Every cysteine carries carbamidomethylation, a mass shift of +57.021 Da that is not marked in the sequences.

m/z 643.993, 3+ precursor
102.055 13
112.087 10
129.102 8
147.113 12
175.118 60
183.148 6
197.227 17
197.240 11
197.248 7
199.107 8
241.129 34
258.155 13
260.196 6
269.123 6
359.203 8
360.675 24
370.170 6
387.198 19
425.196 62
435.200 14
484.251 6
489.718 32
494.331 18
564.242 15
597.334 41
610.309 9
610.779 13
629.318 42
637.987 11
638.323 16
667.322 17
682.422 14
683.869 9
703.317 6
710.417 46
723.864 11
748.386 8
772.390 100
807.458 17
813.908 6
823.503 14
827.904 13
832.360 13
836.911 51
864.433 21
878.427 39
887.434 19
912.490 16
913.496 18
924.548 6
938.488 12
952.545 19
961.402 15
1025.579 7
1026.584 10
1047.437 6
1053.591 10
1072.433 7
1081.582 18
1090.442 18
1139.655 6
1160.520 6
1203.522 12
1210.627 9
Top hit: TREPLILEEEREMER
Estimated confidence: confident
Competing matches: none
Modified residues: none; Chemical formula: C80H136N24O29S; Theoretical neutral mass: 1928.9626 Da; Matched intensity: 75%; Bond coverage: 14 of 14; Protein match: WD repeat-containing protein 3 (WDR3, Q9UNX4); Measured neutral mass: 1928.957 Da; Residues whose order the peaks leave open: none
Peak annotations: 772.390 is y12(2+), 425.196 is y6(2+), 175.118 is y1, 836.911 is y13(2+), 710.417 is b6, 597.334 is b5, 878.427 is b14(2+), 241.129 is b2-NH3, 489.718 is y7(2+), 360.675 is y5(2+), 952.545 is b8, 387.198 is b3, 1081.582 is b9, 1090.442 is y8-NH3, 667.322 is y10(2+), 638.323 is precursor-NH3(3+), 961.402 is y7-NH3, 564.242 is y4, 823.503 is b7, 435.200 is y3, 682.422 is a6, 827.904 is y13-H2O(2+), 832.360 is y6-NH3, 610.779 is y9(2+), 102.055 is immonium E, 258.155 is b2, 1203.522 is y9-NH3, 723.864 is y11(2+), 637.987 is precursor-H2O(3+), 1053.591 is a9, 112.087 is immonium R-NH3, 610.309 is y14(3+), 683.869 is b11(2+), 1210.627 is b10, 359.203 is a3, 748.386 is b12(2+), 370.170 is b3-NH3, 924.548 is a8, 703.317 is y5-NH3, 484.251 is b4, 813.908 is b13(2+)

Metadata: Species: Homo sapiens. Sample conditions: strain: HEK293; material: cells; extract: total proteome; method: SILAC labelling; fraction: 06. The proteins had been digested by trypsin. Fragmentation used: HCD.